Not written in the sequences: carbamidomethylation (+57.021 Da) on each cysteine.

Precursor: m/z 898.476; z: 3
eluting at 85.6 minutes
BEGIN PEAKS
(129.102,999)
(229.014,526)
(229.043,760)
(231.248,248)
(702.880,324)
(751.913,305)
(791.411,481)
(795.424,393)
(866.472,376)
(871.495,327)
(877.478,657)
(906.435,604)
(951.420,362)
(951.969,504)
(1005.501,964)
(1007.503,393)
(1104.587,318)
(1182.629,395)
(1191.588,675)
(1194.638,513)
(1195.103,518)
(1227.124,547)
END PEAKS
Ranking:
- KLTGM[+15.9949]AFRVPTANVSVVDLTCRLE (60%)
Measured neutral mass: 2692.406 Da
Peak annotations: 1005.501 y8; 1191.588 y10; 906.435 y7; 791.411 y6; 795.424 b15 2+; 1104.587 y9; 751.913 b14 2+

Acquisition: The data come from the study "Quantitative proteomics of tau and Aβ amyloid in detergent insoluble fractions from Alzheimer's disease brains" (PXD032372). Species sampled: Homo sapiens. Conditions of this sample: material: frontal cortex; clinical group: Alzheimer's disease. Proteolysis: Lys-N. Acquisition: HCD on Orbitrap Eclipse.